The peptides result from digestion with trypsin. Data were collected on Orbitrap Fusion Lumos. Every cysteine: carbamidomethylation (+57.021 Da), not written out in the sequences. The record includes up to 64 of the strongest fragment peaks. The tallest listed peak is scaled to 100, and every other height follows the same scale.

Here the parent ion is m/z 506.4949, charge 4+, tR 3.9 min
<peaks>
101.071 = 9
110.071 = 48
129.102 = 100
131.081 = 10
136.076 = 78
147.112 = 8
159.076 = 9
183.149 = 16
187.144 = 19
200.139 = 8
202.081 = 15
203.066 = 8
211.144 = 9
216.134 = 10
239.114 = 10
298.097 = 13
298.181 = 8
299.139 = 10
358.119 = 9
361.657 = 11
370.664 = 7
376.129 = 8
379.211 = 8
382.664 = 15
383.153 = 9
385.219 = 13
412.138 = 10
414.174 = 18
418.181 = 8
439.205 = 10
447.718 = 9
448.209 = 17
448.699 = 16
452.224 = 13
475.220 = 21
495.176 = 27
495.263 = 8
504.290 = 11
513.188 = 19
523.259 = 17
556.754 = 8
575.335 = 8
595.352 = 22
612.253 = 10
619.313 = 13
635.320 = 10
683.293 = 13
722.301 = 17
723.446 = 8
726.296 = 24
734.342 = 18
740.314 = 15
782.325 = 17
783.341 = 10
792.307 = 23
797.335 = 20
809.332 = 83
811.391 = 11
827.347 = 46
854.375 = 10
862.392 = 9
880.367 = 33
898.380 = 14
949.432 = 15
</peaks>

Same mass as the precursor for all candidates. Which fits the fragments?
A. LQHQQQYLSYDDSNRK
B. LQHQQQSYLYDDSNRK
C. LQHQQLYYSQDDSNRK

C, which is LQHQQLYYSQDDSNRK. Matched b and y fragment ions: 6 for A, 6 for B and 10 for C.

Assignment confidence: almost certain
Interpreted peaks:
147.112,y_1 +K
504.290,y_4 +SNR
619.313,y_5 +D
734.342,y_6 +D
862.392,y_7 +Q
949.432,y_8 +S
475.220,y_8 2+
556.754,y_9 2+ +Y
379.211,b_3 +LQH
635.320,b_5 +QQ
129.102,y_1-H2O
101.071,immonium Q
110.071,immonium H
136.076,immonium Y